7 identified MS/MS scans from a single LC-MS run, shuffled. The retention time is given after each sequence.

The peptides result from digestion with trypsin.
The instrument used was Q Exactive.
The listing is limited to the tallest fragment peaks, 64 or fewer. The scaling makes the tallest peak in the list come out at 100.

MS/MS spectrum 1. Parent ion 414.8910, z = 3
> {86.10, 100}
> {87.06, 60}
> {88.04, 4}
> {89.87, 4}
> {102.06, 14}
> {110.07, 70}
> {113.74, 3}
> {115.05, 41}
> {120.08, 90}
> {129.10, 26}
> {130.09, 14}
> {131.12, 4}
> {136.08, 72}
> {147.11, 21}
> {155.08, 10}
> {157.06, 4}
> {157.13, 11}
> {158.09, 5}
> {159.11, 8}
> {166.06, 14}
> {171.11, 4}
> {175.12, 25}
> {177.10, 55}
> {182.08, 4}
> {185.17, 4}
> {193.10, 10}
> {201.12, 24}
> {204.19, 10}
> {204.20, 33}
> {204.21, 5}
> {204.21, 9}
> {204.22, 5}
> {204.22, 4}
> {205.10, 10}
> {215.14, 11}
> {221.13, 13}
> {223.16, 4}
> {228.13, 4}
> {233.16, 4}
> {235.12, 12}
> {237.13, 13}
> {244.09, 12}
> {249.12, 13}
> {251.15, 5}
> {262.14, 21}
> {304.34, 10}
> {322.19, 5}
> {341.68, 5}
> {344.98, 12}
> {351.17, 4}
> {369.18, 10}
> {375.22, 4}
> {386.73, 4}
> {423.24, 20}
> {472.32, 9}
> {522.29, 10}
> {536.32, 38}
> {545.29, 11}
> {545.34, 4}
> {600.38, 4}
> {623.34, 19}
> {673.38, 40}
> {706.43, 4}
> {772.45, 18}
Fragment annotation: y1 +R 175.12 | y2 +F 322.19 | y3 +T 423.24 | y4 +L 536.32 | y5 +H 673.38 | y6 +V 772.45 | y6++ 386.73 | b2 +GG 115.05 | y1-NH3 158.09 | a2 87.06 | LT internal 215.14 | TF-CO internal 221.13 | HL-CO internal 223.16 | VH internal 237.13 | NE internal 244.09 | TF internal 249.12 | HL internal 251.15 | immonium L/I 86.10 | immonium E 102.06 | immonium H 110.07 | immonium F 120.08
Top candidate: GGNEIVHLTFR, confident
RT (min): 60.6

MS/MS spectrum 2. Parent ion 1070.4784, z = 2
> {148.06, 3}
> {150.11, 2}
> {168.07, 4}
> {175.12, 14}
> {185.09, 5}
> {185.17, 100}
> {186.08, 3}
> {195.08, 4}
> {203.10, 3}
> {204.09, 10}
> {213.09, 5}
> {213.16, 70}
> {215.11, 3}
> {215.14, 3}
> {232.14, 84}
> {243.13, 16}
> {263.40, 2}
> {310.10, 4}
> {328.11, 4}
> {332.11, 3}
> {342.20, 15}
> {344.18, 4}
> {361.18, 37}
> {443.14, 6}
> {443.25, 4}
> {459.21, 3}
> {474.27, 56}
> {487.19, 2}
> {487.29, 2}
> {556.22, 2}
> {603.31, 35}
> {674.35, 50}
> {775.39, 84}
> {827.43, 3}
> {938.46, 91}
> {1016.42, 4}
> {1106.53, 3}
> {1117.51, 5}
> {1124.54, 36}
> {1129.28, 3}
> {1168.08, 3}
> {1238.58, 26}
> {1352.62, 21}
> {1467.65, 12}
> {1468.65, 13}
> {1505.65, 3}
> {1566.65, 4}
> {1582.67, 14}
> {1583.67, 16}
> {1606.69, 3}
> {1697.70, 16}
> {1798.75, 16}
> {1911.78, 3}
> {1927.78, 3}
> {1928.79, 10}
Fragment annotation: y1 +R 175.12 | y2 +G 232.14 | y3 +E 361.18 | y4 +L 474.27 | y5 +E 603.31 | y6 +A 674.35 | y7 +T 775.39 | y8 +Y 938.46 | y9 +W 1124.54 | y10 +N 1238.58 | y11 +N 1352.62 | y12 +D 1467.65 | y13 +D 1582.67 | y14 +D 1697.70 | y15 +T 1798.75 | b2 +VL 213.16 | b3 +E 342.20 | b4 +T 443.25 | b9 1016.42 | y2-NH3 215.11 | y9-H2O 1106.53 | a2 185.17 | LE-CO internal 215.14 | LE internal 243.13 | TDD internal 332.11 | LET internal 344.18 | LETD internal 459.21 | y12 M+1 1468.65 | y13 M+1 1583.67
Top candidate: VLETDDDNNWYTAELEGR, confident
RT (min): 73.9

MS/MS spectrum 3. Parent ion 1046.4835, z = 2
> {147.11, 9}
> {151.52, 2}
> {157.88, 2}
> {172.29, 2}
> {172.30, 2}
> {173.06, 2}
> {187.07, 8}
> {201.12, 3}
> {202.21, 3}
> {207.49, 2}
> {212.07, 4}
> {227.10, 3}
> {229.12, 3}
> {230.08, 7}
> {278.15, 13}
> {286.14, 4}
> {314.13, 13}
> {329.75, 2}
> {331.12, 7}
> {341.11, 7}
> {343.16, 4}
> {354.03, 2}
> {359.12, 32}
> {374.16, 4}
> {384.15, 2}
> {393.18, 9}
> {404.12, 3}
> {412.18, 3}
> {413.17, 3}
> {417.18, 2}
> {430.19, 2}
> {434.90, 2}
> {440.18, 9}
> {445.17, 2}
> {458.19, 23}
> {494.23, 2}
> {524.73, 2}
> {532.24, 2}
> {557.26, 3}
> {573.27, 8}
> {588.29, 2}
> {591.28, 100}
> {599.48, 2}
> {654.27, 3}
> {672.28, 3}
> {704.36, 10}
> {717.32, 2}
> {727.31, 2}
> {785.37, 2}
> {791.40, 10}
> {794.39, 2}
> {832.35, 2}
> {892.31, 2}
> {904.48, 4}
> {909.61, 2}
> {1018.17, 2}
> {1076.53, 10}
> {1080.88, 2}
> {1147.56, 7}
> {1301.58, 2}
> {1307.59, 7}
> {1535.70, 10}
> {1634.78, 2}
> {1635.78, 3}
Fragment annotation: y1 +K 147.11 | y2 +M 278.15 | y3 +D 393.18 | y4 +T 494.23 | y5 +P 591.28 | y6 +I 704.36 | y7 +S 791.40 | y8 +L 904.48 | y10 +GD 1076.53 | y11 +A 1147.56 | y12 +C[Carbamidomethyl] 1307.59 | y14 +DL 1535.70 | y15 +V 1634.78 | b2 +DG 173.06 | b3 +G 230.08 | b4 +E 359.12 | b5 +V 458.19 | b6 +V 557.26 | b7 +D 672.28 | b8 +L 785.37 | b13 1301.58 | y5-H2O 573.27 | b3-H2O 212.07 | b4-H2O 341.11 | b5-H2O 440.18 | b7-H2O 654.27 | a4 331.12 | a5 430.19 | GE internal 187.07 | LS internal 201.12 | EV internal 229.12 | GEV internal 286.14 | PTD internal 314.13 | GGEV internal 343.16 | C[Carbamidomethyl]AGD internal 404.12 | PTDM internal 445.17 | y15 M+1 1635.78
Top candidate: DGGEVVDLC[Carbamidomethyl]AGDLSIPTDMK, confident
RT (min): 83.3

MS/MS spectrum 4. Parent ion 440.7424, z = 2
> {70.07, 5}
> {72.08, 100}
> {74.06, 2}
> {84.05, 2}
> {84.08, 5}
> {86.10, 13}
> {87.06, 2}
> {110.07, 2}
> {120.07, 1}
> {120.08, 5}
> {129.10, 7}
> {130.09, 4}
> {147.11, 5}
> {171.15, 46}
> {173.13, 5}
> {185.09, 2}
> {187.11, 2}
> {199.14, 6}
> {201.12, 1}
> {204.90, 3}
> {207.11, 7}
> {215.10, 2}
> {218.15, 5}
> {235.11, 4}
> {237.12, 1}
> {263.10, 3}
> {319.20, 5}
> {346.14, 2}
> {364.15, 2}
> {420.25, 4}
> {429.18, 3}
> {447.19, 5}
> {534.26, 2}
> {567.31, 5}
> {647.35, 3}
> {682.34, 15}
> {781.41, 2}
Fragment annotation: y1 +K 147.11 | y2 +A 218.15 | y3 +T 319.20 | y4 +T 420.25 | y5 +F 567.31 | y6 +D 682.34 | y7 +V 781.41 | b2 +VV 199.14 | y1-H2O 129.10 | y1-NH3 130.09 | y2-NH3 201.12 | a2 171.15 | VD-CO internal 187.11 | VD internal 215.10 | DF-CO internal 235.11 | DF internal 263.10 | DFT-H2O internal 346.14 | DFT internal 364.15 | immonium V 72.08 | immonium T 74.06 | immonium K-NH3 84.08 | immonium F 120.08
Top candidate: VVDFTTAK, confident
RT (min): 39.9

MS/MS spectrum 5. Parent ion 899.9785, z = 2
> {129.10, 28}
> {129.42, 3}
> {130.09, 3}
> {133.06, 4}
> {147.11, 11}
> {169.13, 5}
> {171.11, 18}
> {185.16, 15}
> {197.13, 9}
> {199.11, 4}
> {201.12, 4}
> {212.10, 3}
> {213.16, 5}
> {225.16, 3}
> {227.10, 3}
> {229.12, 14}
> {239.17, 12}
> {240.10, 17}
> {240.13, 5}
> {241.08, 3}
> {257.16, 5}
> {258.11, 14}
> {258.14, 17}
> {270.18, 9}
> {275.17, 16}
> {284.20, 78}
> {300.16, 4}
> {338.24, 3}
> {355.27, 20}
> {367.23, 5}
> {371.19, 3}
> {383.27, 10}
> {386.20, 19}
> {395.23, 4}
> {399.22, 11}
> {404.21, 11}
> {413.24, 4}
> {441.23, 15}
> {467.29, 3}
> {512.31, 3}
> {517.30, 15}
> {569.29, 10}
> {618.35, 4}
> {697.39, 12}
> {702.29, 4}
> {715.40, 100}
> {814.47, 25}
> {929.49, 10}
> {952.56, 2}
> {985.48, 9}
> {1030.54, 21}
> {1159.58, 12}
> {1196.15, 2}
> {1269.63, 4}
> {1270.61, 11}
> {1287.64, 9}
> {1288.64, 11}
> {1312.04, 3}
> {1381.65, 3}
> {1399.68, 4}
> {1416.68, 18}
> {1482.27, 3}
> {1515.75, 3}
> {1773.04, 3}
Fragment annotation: y1 +K 147.11 | y2 +Q 275.17 | y3 +E 404.21 | y4 +L 517.30 | y5 +T 618.35 | y6 +P 715.40 | y7 +V 814.47 | y8 +D 929.49 | y9 +T 1030.54 | y10 +E 1159.58 | y11 +Q 1287.64 | y12 +E 1416.68 | y13 +V 1515.75 | b2 +LG 171.11 | b3 +L 284.20 | b4 +V 383.27 | b5 +E 512.31 | b9 985.48 | y1-H2O 129.10 | y1-NH3 130.09 | y2-H2O 257.16 | y2-NH3 258.14 | y3-H2O 386.20 | y6-H2O 697.39 | y11-H2O 1269.63 | y11-NH3 1270.61 | a4 355.27 | VP-CO internal 169.13 | LV-CO internal 185.16 | VP internal 197.13 | PT internal 199.11 | VE-CO internal 201.12 | LV internal 213.16 | VE internal 229.12 | EQ-H2O internal 240.10 | EQ internal 258.11 | GLV internal 270.18 | LEQ internal 371.19 | GLVE internal 399.22 | PTLE internal 441.23 | PTLEQ internal 569.29 | y11 M+1 1288.64
Top candidate: LGLVEQETDVPTLEQK, confident
RT (min): 67.4

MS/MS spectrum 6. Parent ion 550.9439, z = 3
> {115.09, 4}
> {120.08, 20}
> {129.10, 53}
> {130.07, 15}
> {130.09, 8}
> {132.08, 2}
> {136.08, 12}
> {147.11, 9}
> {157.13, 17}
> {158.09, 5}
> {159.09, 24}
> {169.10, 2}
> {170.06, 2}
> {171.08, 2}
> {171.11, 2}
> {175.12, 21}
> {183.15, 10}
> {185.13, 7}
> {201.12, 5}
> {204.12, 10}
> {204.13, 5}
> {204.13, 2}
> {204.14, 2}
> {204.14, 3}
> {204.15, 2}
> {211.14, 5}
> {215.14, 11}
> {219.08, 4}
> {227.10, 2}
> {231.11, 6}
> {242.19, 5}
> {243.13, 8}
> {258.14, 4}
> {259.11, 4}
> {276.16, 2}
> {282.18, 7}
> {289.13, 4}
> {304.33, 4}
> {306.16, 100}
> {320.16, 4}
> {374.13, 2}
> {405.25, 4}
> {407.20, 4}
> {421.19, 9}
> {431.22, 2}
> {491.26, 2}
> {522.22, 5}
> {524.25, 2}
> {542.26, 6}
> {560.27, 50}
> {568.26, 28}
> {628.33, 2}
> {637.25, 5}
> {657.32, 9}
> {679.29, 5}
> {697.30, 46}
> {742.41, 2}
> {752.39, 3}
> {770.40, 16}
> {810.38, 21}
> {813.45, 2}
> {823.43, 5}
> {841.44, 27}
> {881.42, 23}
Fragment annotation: y1 +R 175.12 | y2 +M 306.16 | y3 +D 421.19 | y4 +F 568.26 | y5 +E 697.30 | y6 +I 810.38 | y7 +A 881.42 | b5 431.22 | b6 +E 560.27 | b7 +P 657.32 | b8 +L 770.40 | b9 +A 841.44 | y1-NH3 158.09 | y2-NH3 289.13 | y5-H2O 679.29 | b3-H2O++ 120.08 | b6-H2O 542.26 | b7-H2O++ 320.16 | b8-H2O 752.39 | b9-H2O 823.43 | a8 742.41 | a9 813.45 | LA-CO internal 157.13 | PL-CO internal 183.15 | LA internal 185.13 | PL internal 211.14 | IE-CO internal 215.14 | EP internal 227.10 | IE internal 243.13 | PLA internal 282.18
Top candidate: KAGSSEPLAIEFDMR, confident
RT (min): 69.3

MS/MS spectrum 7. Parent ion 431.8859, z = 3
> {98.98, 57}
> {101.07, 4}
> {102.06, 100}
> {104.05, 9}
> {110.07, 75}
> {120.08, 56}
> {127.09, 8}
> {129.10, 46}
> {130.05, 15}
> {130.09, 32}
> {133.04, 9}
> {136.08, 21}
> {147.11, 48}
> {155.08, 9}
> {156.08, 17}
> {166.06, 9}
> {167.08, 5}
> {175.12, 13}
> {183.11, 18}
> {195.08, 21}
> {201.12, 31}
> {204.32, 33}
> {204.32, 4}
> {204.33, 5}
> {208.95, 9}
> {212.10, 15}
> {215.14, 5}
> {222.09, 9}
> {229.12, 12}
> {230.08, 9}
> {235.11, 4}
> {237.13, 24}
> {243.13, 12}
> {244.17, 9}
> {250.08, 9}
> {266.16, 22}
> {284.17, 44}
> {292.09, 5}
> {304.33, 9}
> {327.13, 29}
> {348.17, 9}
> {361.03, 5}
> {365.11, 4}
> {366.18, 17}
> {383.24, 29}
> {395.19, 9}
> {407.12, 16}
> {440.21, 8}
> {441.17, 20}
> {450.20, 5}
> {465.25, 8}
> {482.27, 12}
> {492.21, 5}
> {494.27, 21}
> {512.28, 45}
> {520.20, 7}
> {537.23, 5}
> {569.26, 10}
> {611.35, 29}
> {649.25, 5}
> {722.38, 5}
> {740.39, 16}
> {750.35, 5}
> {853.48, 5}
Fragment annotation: y1 +K 147.11 | y2 +H 284.17 | y3 +V 383.24 | y4 +E 512.28 | y5 +V 611.35 | y6 +E 740.39 | y7 +L 853.48 | b2 +NP 212.10 | b4 +ND 441.17 | y1-H2O 129.10 | y1-NH3 130.09 | y2-H2O 266.16 | y4-H2O 494.27 | y6-H2O 722.38 | b2-NH3 195.08 | b5-NH3 537.23 | PND internal 327.13 | EVH-H2O internal 348.17 | EVH internal 366.18 | PNDL internal 440.21 | VEVH internal 465.25 | PNDLE internal 569.26 | immonium E 102.06 | immonium H 110.07
Top candidate: NPNDLEVEVHK, confident
RT (min): 39.1